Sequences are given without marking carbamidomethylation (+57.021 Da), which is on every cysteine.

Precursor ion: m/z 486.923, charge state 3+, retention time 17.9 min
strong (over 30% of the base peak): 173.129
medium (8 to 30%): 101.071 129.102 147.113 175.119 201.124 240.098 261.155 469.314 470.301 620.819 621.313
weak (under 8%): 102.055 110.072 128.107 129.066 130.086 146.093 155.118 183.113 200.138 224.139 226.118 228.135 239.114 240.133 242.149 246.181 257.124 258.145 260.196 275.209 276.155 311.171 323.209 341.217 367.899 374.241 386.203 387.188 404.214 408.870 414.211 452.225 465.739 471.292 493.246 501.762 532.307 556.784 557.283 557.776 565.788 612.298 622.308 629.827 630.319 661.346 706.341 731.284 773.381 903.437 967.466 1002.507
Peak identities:
147.113: y1
276.155: y2
404.214: y3
532.307: y4
661.346: y5
903.437: y7
452.225: y7 2+
1002.507: y8
501.762: y8 2+
565.788: y9 2+
629.827: y10 2+
201.124: b2
129.102: y1-H2O
130.086: y1-NH3
258.145: y2-H2O
386.203: y3-H2O
387.188: y3-NH3
493.246: y8-NH3 2+
556.784: y9-H2O 2+
557.283: y9-NH3 2+
620.819: y10-H2O 2+
621.313: y10-NH3 2+
183.113: b2-H2O
311.171: b3-H2O
173.129: a2
200.138: int. VQ-CO
228.135: int. VQ
257.124: int. QQ
101.071: Q immonium
102.055: E immonium
Peptide call: TVQQVNQEKQEK (firm)
PTMs: none; Monoisotopic mass: 1457.7474 Da; Matched intensity: 66%; Bond coverage: 9 of 11; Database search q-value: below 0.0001; Taxon: Homo sapiens; Order taken from the database: T1-V2, N6-Q7

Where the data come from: The sample comes from Homo sapiens. Sample conditions: strain: M9-ENL1; material: cell lysate; extract: neutravidin pull-down with biotinylated micheliolide probe. The sample was digested using trypsin. Peptides were fragmented with HCD and the spectra were recorded on Q Exactive Plus.